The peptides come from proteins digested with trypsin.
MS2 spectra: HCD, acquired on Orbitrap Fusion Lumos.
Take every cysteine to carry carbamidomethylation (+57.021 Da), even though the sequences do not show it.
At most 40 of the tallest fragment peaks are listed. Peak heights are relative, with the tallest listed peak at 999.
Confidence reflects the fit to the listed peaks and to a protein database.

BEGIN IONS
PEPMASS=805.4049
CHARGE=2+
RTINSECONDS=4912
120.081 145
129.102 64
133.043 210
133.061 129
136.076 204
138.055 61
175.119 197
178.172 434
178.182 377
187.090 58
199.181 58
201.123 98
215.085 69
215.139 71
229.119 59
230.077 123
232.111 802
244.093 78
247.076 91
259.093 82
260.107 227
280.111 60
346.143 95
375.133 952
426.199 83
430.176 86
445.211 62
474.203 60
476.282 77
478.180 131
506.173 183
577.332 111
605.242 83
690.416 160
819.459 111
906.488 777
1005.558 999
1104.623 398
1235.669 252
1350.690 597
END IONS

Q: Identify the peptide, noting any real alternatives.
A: CVDMVVSELTSTIR
Posterior probability: 99%

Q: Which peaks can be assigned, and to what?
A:
133.043 → a1
175.119 → y1
215.139 → internal LT
232.111 → a2
247.076 → internal DM
260.107 → b2
346.143 → internal VDM
375.133 → b3
445.211 → internal VDMV
476.282 → y4
478.180 → a4
506.173 → b4
577.332 → y5
605.242 → b5
690.416 → y6
819.459 → y7
906.488 → y8
1005.558 → y9
1104.623 → y10
1235.669 → y11
1350.690 → y12

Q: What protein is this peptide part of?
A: Dynamin-1 (DNM1, A0A8V1A7I8, Gallus gallus), residues 427 to 440; the same sequence is also encoded elsewhere (other genes: 1).